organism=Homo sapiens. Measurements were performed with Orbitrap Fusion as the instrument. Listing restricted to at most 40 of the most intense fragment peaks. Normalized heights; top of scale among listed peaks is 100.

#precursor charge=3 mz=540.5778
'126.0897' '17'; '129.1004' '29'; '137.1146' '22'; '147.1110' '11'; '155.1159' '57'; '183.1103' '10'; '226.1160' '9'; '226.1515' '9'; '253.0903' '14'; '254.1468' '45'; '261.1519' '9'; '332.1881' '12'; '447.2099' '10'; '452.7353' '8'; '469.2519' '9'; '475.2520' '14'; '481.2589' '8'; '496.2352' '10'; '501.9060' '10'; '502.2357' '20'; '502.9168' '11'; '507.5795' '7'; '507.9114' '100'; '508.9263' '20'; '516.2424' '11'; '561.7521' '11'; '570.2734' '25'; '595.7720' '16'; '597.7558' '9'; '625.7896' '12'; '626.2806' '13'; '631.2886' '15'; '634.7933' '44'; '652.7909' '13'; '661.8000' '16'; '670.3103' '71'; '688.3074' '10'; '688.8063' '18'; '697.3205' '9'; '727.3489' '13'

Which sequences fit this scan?
S[+79.9663]LAEQRQHEEANK (0.99)

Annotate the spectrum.
147.1110 y1
261.1519 y2
332.1881 y3
570.2734 y9^2
634.7933 y10^2
670.3103 y11^2
447.2099 y11^3
129.1004 y1-H2O
625.7896 y10-H2O^2
626.2806 y10-NH3^2
661.8000 y11-NH3^2
183.1103 b2-H3PO4
254.1468 b3-H3PO4
595.7720 b10-H3PO4^2
631.2886 b11-H3PO4^2
688.3074 b12-H3PO4^2
253.0903 a2
507.9114 parent-H3PO4^3